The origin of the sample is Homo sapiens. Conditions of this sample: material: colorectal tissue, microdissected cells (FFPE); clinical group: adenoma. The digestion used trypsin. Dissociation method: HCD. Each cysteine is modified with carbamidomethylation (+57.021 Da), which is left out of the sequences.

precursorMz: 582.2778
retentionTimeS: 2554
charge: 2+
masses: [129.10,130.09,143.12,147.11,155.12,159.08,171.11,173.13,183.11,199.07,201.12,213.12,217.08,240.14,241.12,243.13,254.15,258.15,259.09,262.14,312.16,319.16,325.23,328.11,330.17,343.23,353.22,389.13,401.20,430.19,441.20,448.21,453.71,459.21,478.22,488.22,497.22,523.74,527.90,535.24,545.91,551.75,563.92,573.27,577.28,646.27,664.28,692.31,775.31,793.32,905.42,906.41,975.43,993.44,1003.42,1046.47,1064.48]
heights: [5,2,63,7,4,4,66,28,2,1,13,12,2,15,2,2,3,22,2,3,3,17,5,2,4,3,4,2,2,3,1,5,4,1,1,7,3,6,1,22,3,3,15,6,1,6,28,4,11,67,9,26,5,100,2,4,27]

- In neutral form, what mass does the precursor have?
  It is 1162.541 Da, since (m/z − 1.00728) × 2 gives that value.

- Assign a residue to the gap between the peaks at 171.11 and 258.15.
  That is a gap of 87.04, so it matches serine (S) (residue mass 87.03).

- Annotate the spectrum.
  y1-H2O	129.10
y1-NH3	130.09
a2	143.12
y1	147.11
int. AS	159.08
b2	171.11
int. SL-CO	173.13
int. SL-H2O	183.11
int. ES-H2O	199.07
int. SL	201.12
int. ES	217.08
b3-H2O	240.14
int. LE	243.13
b3	258.15
int. EE	259.09
y2	262.14
int. SLE-H2O	312.16
y3	319.16
int. SLE	330.17
b4-H2O	353.22
int. SEGN[+0.9840]	389.13
int. ASLE	401.20
y4-H2O	430.19
y4	448.21
y8++	453.71
int. SLEE	459.21
y9-H2O++	488.22
y9++	497.22
y10-H2O++	523.74
y5	535.24
p-H2O++	573.27
y6-H2O	646.27
y6	664.28
y7-H2O	775.31
y7	793.32
y8	906.41
y9-H2O	975.43
y9	993.44
y10-H2O	1046.47
y10	1064.48

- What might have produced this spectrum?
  {"VASLEESEGN[+0.9840]K": 0.99}